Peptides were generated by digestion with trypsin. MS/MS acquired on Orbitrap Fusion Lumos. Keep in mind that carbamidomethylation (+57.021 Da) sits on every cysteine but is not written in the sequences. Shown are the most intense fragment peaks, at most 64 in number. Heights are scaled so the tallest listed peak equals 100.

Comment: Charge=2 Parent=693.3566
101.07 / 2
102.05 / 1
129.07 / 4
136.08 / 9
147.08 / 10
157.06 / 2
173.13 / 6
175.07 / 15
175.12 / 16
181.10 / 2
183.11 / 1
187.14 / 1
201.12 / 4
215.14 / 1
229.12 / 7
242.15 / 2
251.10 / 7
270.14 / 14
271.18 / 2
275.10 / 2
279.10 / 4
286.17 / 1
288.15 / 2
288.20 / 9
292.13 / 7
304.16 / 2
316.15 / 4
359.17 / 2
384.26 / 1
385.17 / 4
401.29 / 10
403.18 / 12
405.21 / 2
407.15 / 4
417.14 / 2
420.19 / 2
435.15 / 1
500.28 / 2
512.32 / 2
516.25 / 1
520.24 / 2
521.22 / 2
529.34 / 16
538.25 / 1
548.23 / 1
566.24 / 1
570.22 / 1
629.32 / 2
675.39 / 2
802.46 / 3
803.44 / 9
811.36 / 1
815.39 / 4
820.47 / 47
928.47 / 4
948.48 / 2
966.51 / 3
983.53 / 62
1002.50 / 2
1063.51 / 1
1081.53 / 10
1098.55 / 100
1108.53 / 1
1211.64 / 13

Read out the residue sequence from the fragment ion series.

The precursor sits at m/z 693.3566 with charge 2+, so the neutral mass is 1384.699 Da.

From the C-terminus, the y series, with water plus one proton (19.018) as its origin:
y1 175.12: +156.10 = R
y2 288.20: +113.08 = L/I
y3 401.29: +113.09 = L/I
y4 529.34: +128.05 = Q
y6 820.47: +291.13 = possibly Q + Y (order not shown)
y7 983.53: +163.06 = Y
y8 1098.55: +115.02 = D
y9 1211.64: +113.09 = L/I
Delta mass, final y ion to intact peptide (MH+): 174.07 = perhaps S + S

Reading from the N-terminal end, the b series starts at a proton (1.007):
b2 175.07: +174.06 = perhaps S + S
b3 288.15: +113.08 = L/I
b4 403.18: +115.03 = D
b5 566.24: +163.06 = Y

Result: [gap 174.06]LDY[gap 291.13]QLLR, incomplete where a mass is shown. Read L as L or I.

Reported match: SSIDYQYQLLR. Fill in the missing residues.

- SS: calculated 174.064, observed 174.06
- QY: calculated 291.122, observed 291.13
The peptide's calculated mass is 1384.699 Da.

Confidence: firm, 99%
Interpreted peaks: 101.07 = immonium Q | 136.08 = immonium Y | 147.08 = a2+ | 157.06 = b2-H2O+ | 173.13 = SI-CO internal | 175.07 = b2+ | 175.12 = y1+ | 183.11 = SI-H2O internal | 201.12 = SI internal | 229.12 = ID internal | 242.15 = QL internal | 251.10 = DY-CO internal | 270.14 = b3-H2O+ | 271.18 = y2-NH3+ | 279.10 = DY internal | 288.15 = b3+ | 288.20 = y2+ | 292.13 = YQ internal | 316.15 = SID internal | 384.26 = y3-NH3+ | 385.17 = b4-H2O+ | 401.29 = y3+ | 403.18 = b4+ | 405.21 = YQL internal | 407.15 = DYQ internal | 420.19 = QYQ internal | 512.32 = y4-NH3+ | 520.24 = IDYQ internal | 529.34 = y4+ | 538.25 = a5+ | 548.23 = b5-H2O+ | 566.24 = b5+ | 570.22 = DYQY internal | 675.39 = y5-NH3+ | 803.44 = y6-NH3+ | 820.47 = y6+ | 966.51 = y7-NH3+ | 983.53 = y7+ | 1081.53 = y8-NH3+ | 1098.55 = y8+ | 1211.64 = y9+